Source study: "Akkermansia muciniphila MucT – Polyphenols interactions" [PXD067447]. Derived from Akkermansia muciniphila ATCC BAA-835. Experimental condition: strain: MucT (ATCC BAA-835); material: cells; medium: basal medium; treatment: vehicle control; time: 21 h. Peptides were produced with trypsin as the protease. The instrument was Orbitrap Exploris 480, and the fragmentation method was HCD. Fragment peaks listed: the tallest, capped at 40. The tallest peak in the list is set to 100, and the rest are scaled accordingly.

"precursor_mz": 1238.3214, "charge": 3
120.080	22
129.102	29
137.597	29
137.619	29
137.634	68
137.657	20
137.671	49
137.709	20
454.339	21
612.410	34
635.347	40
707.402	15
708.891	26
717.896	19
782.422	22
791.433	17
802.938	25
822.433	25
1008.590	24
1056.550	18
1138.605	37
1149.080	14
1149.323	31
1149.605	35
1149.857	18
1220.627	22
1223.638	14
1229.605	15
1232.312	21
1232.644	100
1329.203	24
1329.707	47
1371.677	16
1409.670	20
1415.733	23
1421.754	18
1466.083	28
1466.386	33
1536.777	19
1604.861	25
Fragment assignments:
y12²⁺ 635.347
b10 1056.550
y32³⁺ 1138.605
b22-NH3²⁺ 1149.605
y23-NH3²⁺ 1220.627
precursor-H2O³⁺ 1232.312
precursor-NH3³⁺ 1232.644
y25²⁺ 1329.203
y25²⁺ isotope 1329.707
Putative peptide: AIDTLKLEGDEATGAQIVYRAVEAPLRQLACNAGR, probability 60%; or anything else, probability 40%
Precursor neutral mass: 3711.942 Da